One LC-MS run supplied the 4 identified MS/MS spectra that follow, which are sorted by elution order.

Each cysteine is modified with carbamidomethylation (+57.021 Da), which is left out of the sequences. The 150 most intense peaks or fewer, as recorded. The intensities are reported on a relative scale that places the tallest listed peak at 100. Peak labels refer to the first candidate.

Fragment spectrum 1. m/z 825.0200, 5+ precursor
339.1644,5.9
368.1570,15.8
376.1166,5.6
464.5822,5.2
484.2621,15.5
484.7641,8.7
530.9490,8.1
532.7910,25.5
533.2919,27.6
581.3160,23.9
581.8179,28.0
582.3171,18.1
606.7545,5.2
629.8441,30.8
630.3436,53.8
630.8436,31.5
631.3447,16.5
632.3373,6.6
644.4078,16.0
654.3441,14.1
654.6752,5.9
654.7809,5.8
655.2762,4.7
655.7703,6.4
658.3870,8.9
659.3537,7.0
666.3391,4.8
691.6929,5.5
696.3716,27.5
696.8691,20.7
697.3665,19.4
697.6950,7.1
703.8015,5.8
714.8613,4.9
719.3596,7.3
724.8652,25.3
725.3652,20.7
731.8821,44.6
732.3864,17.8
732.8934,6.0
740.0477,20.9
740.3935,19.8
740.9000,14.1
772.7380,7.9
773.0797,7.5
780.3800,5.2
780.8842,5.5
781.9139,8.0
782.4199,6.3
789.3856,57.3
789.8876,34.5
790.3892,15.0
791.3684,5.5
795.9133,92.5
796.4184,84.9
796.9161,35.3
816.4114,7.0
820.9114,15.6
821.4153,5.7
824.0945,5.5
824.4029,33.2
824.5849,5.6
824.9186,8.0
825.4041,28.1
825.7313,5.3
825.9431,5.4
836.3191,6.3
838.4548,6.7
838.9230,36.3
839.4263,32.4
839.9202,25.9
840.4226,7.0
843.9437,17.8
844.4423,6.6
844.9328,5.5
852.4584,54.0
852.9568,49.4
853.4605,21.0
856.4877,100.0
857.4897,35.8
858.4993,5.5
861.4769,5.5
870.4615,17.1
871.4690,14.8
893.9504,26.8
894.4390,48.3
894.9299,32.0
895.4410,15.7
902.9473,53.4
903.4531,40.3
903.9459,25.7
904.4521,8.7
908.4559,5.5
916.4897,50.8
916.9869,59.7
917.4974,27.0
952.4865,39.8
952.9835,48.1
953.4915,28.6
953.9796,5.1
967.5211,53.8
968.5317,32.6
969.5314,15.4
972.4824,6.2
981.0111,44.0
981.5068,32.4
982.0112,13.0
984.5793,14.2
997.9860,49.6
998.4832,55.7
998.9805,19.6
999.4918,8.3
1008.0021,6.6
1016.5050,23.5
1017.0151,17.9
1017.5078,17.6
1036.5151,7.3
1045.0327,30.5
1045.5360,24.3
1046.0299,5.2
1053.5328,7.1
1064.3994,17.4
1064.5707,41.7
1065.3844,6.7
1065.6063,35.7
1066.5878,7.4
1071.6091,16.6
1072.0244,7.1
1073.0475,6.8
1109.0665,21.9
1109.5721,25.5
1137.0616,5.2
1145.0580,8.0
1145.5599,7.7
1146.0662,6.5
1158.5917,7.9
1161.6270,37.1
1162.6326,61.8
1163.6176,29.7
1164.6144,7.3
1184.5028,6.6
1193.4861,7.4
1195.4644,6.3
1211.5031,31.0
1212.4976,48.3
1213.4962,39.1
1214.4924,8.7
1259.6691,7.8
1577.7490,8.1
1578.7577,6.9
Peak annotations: internal EMD at 376.1166, b(11)(3+) at 464.5822, b(13)(3+) at 530.9490, b(10)(2+) at 632.3373, y(6) at 644.4078, b(16)(3+) at 654.3441, b(16)(3+) M+1 at 654.6752, y(12)(2+) at 659.3537, b(11)(2+) at 696.3716, b(11)(2+) M+1 at 696.8691, b(11)(2+) M+2 at 697.3665, y(13)(2+) at 724.8652, y(13)(2+) M+1 at 725.3652, b(12)(2+) at 731.8821, b(12)(2+) M+1 at 732.3864, b(12)(2+) M+2 at 732.8934, b(19)(3+) at 772.7380, y(14)-H2O(2+) at 780.3800, y(14)-NH3(2+) at 780.8842, y(14)(2+) at 789.3856, y(14)(2+) M+1 at 789.8876, y(14)(2+) M+2 at 790.3892, b(13)(2+) at 795.9133, b(13)(2+) M+1 at 796.4184, b(13)(2+) M+2 at 796.9161, y(15)(2+) at 838.9230, y(15)(2+) M+1 at 839.4263, b(14)-NH3(2+) at 843.9437, b(14)-NH3(2+) M+1 at 844.4423, b(14)(2+) at 852.4584, b(14)(2+) M+1 at 852.9568, b(14)(2+) M+2 at 853.4605, y(8) at 856.4877, y(8) M+1 at 857.4897, y(8) M+2 at 858.4993, y(16)-H2O(2+) at 893.9504, y(16)-NH3(2+) at 894.4390, y(16)(2+) at 902.9473, y(16)(2+) M+1 at 903.4531, b(15)(2+) at 916.4897, b(15)(2+) M+1 at 916.9869, y(17)(2+) at 952.4865, y(17)(2+) M+1 at 952.9835, y(17)(2+) M+2 at 953.4915, b(16)-NH3(2+) at 972.4824, b(16)(2+) at 981.0111, b(16)(2+) M+1 at 981.5068, b(16)(2+) M+2 at 982.0112, y(9) at 984.5793, y(18)-NH3(2+) at 1008.0021, y(18)(2+) at 1016.5050, y(18)(2+) M+1 at 1017.0151, y(18)(2+) M+2 at 1017.5078, b(17)-NH3(2+) at 1036.5151, b(17)(2+) at 1045.0327, b(17)(2+) M+1 at 1045.5360, b(17)(2+) M+2 at 1046.0299, y(10) at 1071.6091, y(19)-NH3(2+) at 1072.0244, b(18)(2+) at 1109.0665, b(18)(2+) M+1 at 1109.5721, y(20)(2+) at 1145.0580, y(20)(2+) M+1 at 1145.5599, y(20)(2+) M+2 at 1146.0662, b(19)(2+) at 1158.5917, y(14) at 1577.7490, y(14) M+1 at 1578.7577
Candidates, best first: {"KVHEEEIRELQAQLQEQQVQVEMDMSKPDLTAALR via the M+1 peak": "90%"}
Explained intensity: 54%; From protein: Desmin (DES, P17661); Position in protein: 241-275; Protein's organism: Homo sapiens

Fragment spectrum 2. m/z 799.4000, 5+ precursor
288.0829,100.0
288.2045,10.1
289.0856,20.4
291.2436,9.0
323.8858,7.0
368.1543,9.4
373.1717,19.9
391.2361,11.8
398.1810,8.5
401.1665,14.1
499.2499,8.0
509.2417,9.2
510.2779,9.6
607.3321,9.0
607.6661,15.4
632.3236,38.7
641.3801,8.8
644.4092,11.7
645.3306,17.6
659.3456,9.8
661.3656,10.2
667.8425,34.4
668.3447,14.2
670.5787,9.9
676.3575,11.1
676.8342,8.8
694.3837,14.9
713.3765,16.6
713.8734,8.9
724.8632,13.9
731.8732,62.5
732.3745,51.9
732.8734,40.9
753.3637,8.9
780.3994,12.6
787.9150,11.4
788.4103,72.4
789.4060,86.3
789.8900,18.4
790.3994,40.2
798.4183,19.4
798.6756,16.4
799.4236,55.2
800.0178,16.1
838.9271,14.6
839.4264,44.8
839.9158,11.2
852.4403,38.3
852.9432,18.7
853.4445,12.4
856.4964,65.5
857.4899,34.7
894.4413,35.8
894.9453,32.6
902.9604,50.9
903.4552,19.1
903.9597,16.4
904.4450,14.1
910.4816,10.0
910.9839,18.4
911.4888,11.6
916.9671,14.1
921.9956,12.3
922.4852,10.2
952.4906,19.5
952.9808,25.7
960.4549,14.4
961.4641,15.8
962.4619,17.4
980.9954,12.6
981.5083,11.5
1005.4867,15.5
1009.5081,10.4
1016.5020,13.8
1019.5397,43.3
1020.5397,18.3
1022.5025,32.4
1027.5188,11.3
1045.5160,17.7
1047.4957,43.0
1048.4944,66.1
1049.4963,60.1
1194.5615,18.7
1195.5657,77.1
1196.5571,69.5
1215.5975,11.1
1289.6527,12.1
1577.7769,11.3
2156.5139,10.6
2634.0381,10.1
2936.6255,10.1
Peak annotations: y(2) at 288.2045, b(10)(2+) at 632.3236, y(6) at 644.4092, y(12)(2+) at 659.3456, b(11)(2+) at 667.8425, b(11)(2+) M+1 at 668.3447, y(13)(2+) at 724.8632, b(12)(2+) at 731.8732, b(12)(2+) M+1 at 732.3745, b(12)(2+) M+2 at 732.8734, b(13)(2+) at 788.4103, y(15)(2+) at 838.9271, b(14)(2+) at 852.4403, b(14)(2+) M+1 at 852.9432, b(14)(2+) M+2 at 853.4445, y(8) at 856.4964, y(16)-NH3(2+) at 894.4413, y(16)-NH3(2+) M+1 at 894.9453, y(16)(2+) at 902.9604, y(16)(2+) M+1 at 903.4552, y(16)(2+) M+2 at 903.9597, b(15)(2+) at 916.9671, y(17)(2+) at 952.4906, b(16)(2+) at 980.9954, b(8) at 1022.5025, b(17)(2+) at 1045.5160, y(14) at 1577.7769
Candidates, best first: {"VHEEEIRELQAQLQEQQ[Deamidated]VQVEMDMSKPDLTAALR": "85%", "VHEEEIRELQAQLQEQ[Deamidated]QVQVEMDMSKPDLTAALR": "5%", "VHEEEIRELQAQLQEQQVQVEMDMSKPDLTAALR via the M+1 peak": "5%"}
Mass error: +0.4 ppm; Explained intensity: 36%; From protein: Desmin (DES, P17661); Position in protein: 242-275; Protein's organism: Homo sapiens

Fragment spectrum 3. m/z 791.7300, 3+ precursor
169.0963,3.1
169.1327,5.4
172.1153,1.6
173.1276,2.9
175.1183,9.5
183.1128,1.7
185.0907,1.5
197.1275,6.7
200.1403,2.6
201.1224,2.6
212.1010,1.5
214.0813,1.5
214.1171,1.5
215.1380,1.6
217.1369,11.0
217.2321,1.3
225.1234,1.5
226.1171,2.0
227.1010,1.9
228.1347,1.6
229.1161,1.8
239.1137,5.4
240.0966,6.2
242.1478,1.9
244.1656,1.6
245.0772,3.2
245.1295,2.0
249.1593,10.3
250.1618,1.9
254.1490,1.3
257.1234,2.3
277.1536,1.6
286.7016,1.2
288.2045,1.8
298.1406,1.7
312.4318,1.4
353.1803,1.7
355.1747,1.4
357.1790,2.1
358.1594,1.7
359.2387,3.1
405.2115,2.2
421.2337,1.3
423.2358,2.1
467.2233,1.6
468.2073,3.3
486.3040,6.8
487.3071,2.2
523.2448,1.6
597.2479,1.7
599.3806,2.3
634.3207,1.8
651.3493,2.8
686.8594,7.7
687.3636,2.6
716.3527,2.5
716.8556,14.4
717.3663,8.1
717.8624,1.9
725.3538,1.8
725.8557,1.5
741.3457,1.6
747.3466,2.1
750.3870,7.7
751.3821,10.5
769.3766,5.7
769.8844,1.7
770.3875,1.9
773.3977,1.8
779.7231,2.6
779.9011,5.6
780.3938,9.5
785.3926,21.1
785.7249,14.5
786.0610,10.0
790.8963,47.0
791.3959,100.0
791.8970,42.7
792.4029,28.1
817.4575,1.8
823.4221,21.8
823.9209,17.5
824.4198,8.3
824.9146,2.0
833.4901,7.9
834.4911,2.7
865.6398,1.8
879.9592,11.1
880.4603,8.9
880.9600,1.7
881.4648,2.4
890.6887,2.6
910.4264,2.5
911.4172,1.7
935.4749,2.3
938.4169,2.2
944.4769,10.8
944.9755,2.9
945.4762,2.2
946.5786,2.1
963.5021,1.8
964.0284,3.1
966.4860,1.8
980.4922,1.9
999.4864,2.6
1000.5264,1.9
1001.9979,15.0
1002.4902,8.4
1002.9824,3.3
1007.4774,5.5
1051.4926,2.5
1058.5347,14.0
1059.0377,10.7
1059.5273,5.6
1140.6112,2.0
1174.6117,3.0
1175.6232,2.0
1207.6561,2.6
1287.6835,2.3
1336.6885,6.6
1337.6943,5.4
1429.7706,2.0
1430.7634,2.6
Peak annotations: internal LS-CO at 173.1276, y(1) at 175.1183, internal LS-H2O at 183.1128, internal LS at 201.1224, internal LD at 229.1161, b(2)-H2O at 239.1137, b(2)-NH3 at 240.0966, internal QL at 242.1478, internal DE at 245.0772, b(2) at 257.1234, y(2) at 288.2045, b(3)-NH3 at 353.1803, internal QLD at 357.1790, internal LDE at 358.1594, y(3) at 359.2387, b(4)-H2O at 467.2233, b(4)-NH3 at 468.2073, b(5)-NH3 at 597.2479, y(12)(2+) at 651.3493, y(13)(2+) at 686.8594, y(13)(2+) M+1 at 687.3636, y(14)(2+) at 779.9011, p-H2O(3+) at 785.3926, p-H2O(3+) M+1 at 785.7249, p-H2O(3+) M+2 at 786.0610, p(3+) at 791.3959, y(15)(2+) at 823.4221, y(15)(2+) M+1 at 823.9209, y(15)(2+) M+2 at 824.4198, y(15)(2+) M+3 at 824.9146, y(16)(2+) at 879.9592, y(16)(2+) M+1 at 880.4603, y(16)(2+) M+2 at 880.9600, y(16)(2+) M+3 at 881.4648, y(17)-H2O(2+) at 935.4749, y(17)(2+) at 944.4769, y(17)(2+) M+1 at 944.9755, y(17)(2+) M+2 at 945.4762, y(9)-NH3 at 999.4864, y(18)(2+) at 1001.9979, b(18)(2+) at 1007.4774, y(19)(2+) at 1058.5347, y(19)(2+) M+1 at 1059.0377
Candidates, best first: {"QQLDELSWATALAEGERDALR via the M+1 peak": "90%"}
Explained intensity: 49%; From protein: Synemin (SYNM, O15061); Position in protein: 69-89; Protein's organism: Homo sapiens

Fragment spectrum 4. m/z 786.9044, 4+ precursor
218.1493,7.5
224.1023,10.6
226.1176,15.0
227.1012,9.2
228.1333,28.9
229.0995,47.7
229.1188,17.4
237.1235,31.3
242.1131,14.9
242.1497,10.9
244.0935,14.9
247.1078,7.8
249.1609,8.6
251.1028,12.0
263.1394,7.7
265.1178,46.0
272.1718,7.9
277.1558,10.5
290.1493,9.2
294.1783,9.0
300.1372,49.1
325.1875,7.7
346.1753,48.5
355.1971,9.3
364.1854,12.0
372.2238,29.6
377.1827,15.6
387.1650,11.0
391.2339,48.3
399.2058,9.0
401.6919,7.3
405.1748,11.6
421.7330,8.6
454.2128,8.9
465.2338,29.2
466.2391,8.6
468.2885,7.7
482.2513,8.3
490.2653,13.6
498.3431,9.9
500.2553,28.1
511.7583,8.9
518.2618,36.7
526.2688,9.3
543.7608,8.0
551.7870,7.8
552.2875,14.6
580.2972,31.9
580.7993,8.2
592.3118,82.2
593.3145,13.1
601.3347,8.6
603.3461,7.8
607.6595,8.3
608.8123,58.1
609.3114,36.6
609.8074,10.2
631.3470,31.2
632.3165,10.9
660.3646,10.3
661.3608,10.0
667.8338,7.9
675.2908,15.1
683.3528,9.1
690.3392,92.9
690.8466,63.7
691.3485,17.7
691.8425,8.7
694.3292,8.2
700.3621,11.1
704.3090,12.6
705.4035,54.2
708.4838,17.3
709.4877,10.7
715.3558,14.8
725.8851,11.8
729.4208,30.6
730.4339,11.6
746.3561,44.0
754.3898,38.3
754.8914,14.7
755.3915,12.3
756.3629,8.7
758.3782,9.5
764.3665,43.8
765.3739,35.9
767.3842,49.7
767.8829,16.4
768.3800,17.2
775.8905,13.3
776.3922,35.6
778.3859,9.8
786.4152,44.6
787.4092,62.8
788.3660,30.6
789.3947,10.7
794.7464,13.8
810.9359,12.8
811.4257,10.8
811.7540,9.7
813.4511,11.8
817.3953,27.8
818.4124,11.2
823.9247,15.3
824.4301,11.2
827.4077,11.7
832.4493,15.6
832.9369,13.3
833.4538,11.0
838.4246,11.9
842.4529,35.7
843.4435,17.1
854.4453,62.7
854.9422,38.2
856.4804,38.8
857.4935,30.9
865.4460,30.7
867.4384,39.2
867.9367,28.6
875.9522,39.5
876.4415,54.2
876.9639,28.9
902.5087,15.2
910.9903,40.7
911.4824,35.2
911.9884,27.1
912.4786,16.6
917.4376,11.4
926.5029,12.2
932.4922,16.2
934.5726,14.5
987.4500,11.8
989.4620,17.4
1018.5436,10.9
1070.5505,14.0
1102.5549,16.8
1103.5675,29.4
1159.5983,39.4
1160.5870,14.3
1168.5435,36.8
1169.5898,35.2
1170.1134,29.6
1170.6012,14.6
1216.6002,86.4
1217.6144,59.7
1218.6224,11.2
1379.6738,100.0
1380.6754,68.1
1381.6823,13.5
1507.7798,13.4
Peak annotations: internal PGS-H2O at 224.1023, internal APG at 226.1176, internal IGG at 228.1333, internal PM at 229.0995, internal TY-CO at 237.1235, internal PGS at 242.1131, internal TY-H2O at 247.1078, internal SY at 251.1028, internal TY at 265.1178, y(2)-NH3 at 277.1558, y(2) at 294.1783, internal PMA at 300.1372, b(3)-H2O at 346.1753, b(3) at 364.1854, internal SIK[Carbamyl] at 372.2238, y(3) at 391.2339, internal PGSY at 405.1748, y(8)(2+) at 421.7330, internal PMAPG at 454.2128, b(4) at 465.2338, b(4) M+1 at 466.2391, y(5)-NH3 at 518.2618, y(10)(2+) at 551.7870, y(11)(2+) at 580.2972, y(11)(2+) M+1 at 580.7993, y(6) at 592.3118, y(6) M+1 at 593.3145, y(12)(2+) at 608.8123, y(12)(2+) M+1 at 609.3114, y(12)(2+) M+2 at 609.8074, internal PGSYLI at 631.3470, y(13)(2+) at 690.3392, y(13)(2+) M+1 at 690.8466, y(13)(2+) M+2 at 691.3485, y(7) at 705.4035, b(7)-H2O at 746.3561, b(7) at 764.3665, b(7) M+1 at 765.3739, y(14)-NH3(2+) at 767.3842, y(14)-NH3(2+) M+1 at 767.8829, y(14)-NH3(2+) M+2 at 768.3800, y(14)(2+) at 775.8905, y(15)-NH3(2+) at 823.9247, y(15)-NH3(2+) M+1 at 824.4301, y(15)(2+) at 832.4493, y(8) at 842.4529, y(16)-NH3(2+) at 867.4384, y(16)-NH3(2+) M+1 at 867.9367, y(16)(2+) at 875.9522, y(17)(2+) at 932.4922, b(10)-H2O at 987.4500, b(20)(2+) at 1070.5505, y(10) at 1102.5549, y(11) at 1159.5983, b(11) at 1168.5435, y(12) at 1216.6002, y(13) at 1379.6738, y(13) M+1 at 1380.6754, y(13) M+2 at 1381.6823
Candidates, best first: {"VTYTPMAPGSYLISIK[Carbamyl]YGGPYHIGGSPFK": "98%"}
Mass error: +3.0 ppm; Explained intensity: 53%; From protein: Filamin-A (FLNA, P21333); Position in protein: 2485-2513; Protein's organism: Homo sapiens

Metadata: The sample was taken from Homo sapiens. Extracellular matrix remodelling in varicose saphenous veins was compared with normal saphenous veins using proteomics. ECM proteins were sequentially extracted with NaCl and guanidine hydrochloride from tissue of six patients per group. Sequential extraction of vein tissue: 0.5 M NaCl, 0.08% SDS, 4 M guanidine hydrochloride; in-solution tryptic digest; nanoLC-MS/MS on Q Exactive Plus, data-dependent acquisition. Conditions of this sample: material: saphenous vein tissue; clinical group: normal saphenous vein; extract: 4 M guanidine hydrochloride extract. Proteins were proteolysed with trypsin. Fragmentation type: HCD.